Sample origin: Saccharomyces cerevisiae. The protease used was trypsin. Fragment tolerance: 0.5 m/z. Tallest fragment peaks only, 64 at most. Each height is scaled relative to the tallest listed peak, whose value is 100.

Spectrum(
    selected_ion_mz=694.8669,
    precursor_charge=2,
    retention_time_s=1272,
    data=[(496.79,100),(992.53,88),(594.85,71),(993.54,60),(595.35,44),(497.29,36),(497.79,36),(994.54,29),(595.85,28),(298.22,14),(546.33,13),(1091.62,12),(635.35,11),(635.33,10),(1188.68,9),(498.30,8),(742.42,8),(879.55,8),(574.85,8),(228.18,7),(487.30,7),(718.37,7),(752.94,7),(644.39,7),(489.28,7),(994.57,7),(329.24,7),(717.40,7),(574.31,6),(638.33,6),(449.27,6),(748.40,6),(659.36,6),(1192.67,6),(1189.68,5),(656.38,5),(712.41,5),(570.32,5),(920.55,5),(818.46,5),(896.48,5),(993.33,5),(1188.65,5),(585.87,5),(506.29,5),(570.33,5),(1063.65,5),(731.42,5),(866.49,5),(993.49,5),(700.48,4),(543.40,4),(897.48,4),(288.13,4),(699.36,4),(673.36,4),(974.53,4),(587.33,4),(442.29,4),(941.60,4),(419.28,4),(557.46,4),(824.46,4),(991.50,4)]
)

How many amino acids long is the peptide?
It has 12 residues.

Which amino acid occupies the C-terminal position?
The residue is lysine (K).

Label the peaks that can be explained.
298.22 -> b3, 489.28 -> y4-NH3, 496.79 -> y8²⁺, 506.29 -> y4, 546.33 -> y9²⁺, 594.85 -> y10²⁺, 635.35 -> y5, 731.42 -> y6-NH3, 748.40 -> y6, 974.53 -> y8-H2O, 992.53 -> y8, 1091.62 -> y9, 1188.68 -> y10, 1189.68 -> y10+i

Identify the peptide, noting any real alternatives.
SIPVPFLETEEK (99%)

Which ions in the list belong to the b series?
b3.

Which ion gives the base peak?
The annotation at m/z 496.79 is y8²⁺, which stands for the last 8 residues (PFLETEEK), charge 2+.

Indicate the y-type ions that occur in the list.
y4, y5, y6, y8, y9 and y10.

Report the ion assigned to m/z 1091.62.
The peak at m/z 1091.62 is the ion y9, which here means the last 9 residues (VPFLETEEK), charge 1+.